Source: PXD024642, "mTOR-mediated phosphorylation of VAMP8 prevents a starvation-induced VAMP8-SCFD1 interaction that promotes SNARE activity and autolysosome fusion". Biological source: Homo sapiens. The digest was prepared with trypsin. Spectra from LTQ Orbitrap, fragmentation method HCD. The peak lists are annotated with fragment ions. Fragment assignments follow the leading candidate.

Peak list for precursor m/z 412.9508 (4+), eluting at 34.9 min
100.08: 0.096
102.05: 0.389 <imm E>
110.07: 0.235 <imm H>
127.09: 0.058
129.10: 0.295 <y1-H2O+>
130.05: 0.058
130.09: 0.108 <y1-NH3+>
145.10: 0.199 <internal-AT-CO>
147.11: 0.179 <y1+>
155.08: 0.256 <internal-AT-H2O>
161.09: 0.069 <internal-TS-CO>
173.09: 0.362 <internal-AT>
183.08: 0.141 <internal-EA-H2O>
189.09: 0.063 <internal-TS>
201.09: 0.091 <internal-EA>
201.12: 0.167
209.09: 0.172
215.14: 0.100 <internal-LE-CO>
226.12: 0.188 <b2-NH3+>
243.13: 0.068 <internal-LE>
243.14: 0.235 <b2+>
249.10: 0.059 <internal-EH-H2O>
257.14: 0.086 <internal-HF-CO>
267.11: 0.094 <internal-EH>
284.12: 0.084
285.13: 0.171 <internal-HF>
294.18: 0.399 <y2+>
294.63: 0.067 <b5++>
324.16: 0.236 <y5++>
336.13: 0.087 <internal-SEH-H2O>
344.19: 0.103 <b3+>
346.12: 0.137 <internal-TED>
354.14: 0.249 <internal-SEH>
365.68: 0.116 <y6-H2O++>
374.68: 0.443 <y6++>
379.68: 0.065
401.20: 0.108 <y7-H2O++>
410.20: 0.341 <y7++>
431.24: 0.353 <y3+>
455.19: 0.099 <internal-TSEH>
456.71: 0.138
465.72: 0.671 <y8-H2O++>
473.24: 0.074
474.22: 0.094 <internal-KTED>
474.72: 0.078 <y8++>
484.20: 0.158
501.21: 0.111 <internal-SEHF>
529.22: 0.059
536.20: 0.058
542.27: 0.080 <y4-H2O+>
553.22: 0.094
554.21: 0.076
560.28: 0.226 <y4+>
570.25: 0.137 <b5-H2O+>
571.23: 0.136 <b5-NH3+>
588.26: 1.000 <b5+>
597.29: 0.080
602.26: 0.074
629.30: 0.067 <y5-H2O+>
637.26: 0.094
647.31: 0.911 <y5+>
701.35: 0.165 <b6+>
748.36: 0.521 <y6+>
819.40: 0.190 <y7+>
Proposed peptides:
- NKTEDLEATSEHFK [99%]
Modified residues: none | Elemental formula: C70H109N19O27 | Theoretical neutral mass: 1647.7740 Da | Matched intensity: 87% | Cleavages seen: 11 of 13 | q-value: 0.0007 | From protein: Vesicle-associated membrane protein 8 (VAMP8, Q9BV40) | Measured neutral mass: 1647.774 Da